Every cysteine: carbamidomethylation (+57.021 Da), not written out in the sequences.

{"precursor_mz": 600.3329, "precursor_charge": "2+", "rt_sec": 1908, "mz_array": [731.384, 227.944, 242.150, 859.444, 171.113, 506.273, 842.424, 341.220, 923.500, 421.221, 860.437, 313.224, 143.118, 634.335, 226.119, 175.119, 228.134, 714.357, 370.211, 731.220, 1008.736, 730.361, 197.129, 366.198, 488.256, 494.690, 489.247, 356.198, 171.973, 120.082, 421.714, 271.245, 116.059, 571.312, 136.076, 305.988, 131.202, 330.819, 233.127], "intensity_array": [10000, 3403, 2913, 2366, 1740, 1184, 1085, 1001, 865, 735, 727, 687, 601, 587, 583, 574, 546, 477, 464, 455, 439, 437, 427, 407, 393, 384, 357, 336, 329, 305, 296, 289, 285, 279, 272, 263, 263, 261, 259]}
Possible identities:
1. GLAVQPGAPYAR (0.99)
Chemical formula: C54H86N16O15
Calculated mass: 1198.6459 Da
Mass error: +4.5 ppm
Intensity explained: 69%
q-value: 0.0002
Neutral mass: 1198.651 Da
Order taken from the database: G1-L2, G7-A8, P9-A11
Peaks accounted for: 175.119 y1+ | 506.273 y4+ | 634.335 y6+ | 731.384 y7+ | 366.198 y7++ | 859.444 y8+ | 171.113 b2+ | 242.150 b3+ | 341.220 b4+ | 489.247 y4-NH3+ | 714.357 y7-NH3+ | 842.424 y8-NH3+ | 421.714 y8-NH3++ | 143.118 a2+ | 313.224 a4+ | 226.119 int. QP | 228.134 int. VQ | 136.076 Y immonium

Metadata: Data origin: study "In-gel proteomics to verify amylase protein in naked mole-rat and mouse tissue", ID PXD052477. Species in the dataset: Mus musculus and Heterocephalus glaber. Tissue homogenized in RIPA, SDS-PAGE, gel bands (22-65 kDa) excised, reduced, alkylated, trypsin digested, StageTip cleanup; nanoLC C18 on Orbitrap Exploris 480 with FAIMS (-40/-60 V), DDA top 12. Cleavage enzyme: trypsin. Instrument: Orbitrap Exploris 480; fragmentation: HCD.